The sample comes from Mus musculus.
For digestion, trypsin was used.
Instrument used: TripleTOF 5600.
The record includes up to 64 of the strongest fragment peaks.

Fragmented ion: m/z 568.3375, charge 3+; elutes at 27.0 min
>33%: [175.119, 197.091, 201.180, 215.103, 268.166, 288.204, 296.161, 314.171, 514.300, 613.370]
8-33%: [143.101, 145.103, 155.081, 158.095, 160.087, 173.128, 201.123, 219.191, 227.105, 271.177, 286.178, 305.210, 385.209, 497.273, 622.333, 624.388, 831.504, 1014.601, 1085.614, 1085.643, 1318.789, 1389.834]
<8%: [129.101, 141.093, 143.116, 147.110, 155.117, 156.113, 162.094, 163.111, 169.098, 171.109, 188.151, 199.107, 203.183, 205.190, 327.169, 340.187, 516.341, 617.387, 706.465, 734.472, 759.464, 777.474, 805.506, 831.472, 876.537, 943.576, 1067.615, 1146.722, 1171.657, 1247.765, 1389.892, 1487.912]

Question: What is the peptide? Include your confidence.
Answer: (+42.01)-ATVAATTK(+304.21)VPEIR
How sure: 99%
Alternative assignments: -

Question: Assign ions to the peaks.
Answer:
mz,ion
514.300,y4
288.204,y2
296.161,b3-H2O
197.091,b2-H2O
314.171,b3
175.119,y1
215.103,b2
613.370,y5
173.128,internal TV-CO
385.209,b4
497.273,y4-NH3
1389.834,y10
227.105,internal PE
1318.789,y9
286.178,a3
271.177,y2-NH3
158.095,y1-NH3
624.388,y8++
201.123,internal TV
1247.765,y8
199.107,internal PE-CO
340.187,internal PEI
1146.722,y7
734.472,internal TTK(+304.21)V

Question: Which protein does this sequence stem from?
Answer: RuvB-like 2 (Ruvbl2, Q9WTM5), residues 2 to 14.

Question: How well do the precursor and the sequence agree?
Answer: Taking 568.3383 as the calculated m/z, the error equals -1.5 ppm.

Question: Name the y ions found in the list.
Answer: y1, y2, y4, y5, y7, y8, y9 and y10.